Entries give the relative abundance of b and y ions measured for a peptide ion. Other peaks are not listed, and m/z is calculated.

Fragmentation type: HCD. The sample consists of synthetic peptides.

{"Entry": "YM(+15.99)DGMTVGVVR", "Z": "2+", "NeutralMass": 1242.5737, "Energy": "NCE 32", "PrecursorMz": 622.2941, "Mz": [175.119,274.187,311.106,373.256,426.133,430.277,483.154,529.346,540.762,630.393,761.434,818.455,933.482,1080.518], "I": [88,69,152,19,83,231,46,142,67,370,132,347,1000,85], "annotation": ["y1","y2","b2","y3","b3","y4","b4","y5","y10++","y6","y7","y8","y9","y10"]}

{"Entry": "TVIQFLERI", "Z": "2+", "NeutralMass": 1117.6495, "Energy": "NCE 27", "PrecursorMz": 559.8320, "Mz": [132.102,201.123,288.203,314.207,403.232,417.246,442.266,459.774,494.285,530.330,589.334,677.398,702.419,805.457,918.541,987.562,1017.609], "I": [8,708,79,128,58,138,55,246,35,215,28,866,9,836,1000,14,16], "annotation": ["y1","b2","y2","b3","y6++","y3","b4","y7++","b8++","y4","b5","y5","b6","y6","y7","b8","y8"]}

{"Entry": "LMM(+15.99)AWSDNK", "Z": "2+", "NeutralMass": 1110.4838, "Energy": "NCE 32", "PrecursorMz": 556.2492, "Mz": [147.113,245.132,261.156,376.183,392.167,434.187,463.204,463.215,499.707,649.284,649.294,720.331,867.367,998.407], "I": [206,412,571,164,276,97,719,719,240,666,666,1000,957,231], "annotation": ["y1","b2","y2","y3","b3","y7++","b4","y4","y8++","b5","y5","y6","y7","y8"]}

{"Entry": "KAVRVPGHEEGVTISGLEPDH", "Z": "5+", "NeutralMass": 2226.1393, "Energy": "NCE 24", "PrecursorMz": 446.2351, "Mz": [156.077,184.582,249.103,271.104,305.645,334.156,368.156,377.672,387.544,420.567,423.259,454.249,487.780,491.944,497.199,520.955,539.962,552.301,580.812,610.283,630.346,667.305,680.870,737.412,754.337,809.439], "I": [432,100,12,138,105,45,1000,131,26,98,16,734,22,70,393,120,137,34,131,82,496,193,913,101,134,267], "annotation": ["y1","y3++","y4++","y2","y5++","y6++","y3","y7++","b11+++","b12+++","b8++","b13+++","b9++","b14+++","y4","b15+++","b16+++","b10++","b11++","y5","b12++","y6","b13++","b14++","y7","b16++"]}

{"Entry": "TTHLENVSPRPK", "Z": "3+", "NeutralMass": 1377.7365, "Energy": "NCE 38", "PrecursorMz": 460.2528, "Mz": [147.113,244.166,249.163,292.679,340.162,453.246,497.319,582.288,584.352,696.331,795.400], "I": [239,247,64,99,338,159,1000,206,529,402,53], "annotation": ["y1","y2","y4++","y5++","b3","b4","y4","b5","y5","b6","b7"]}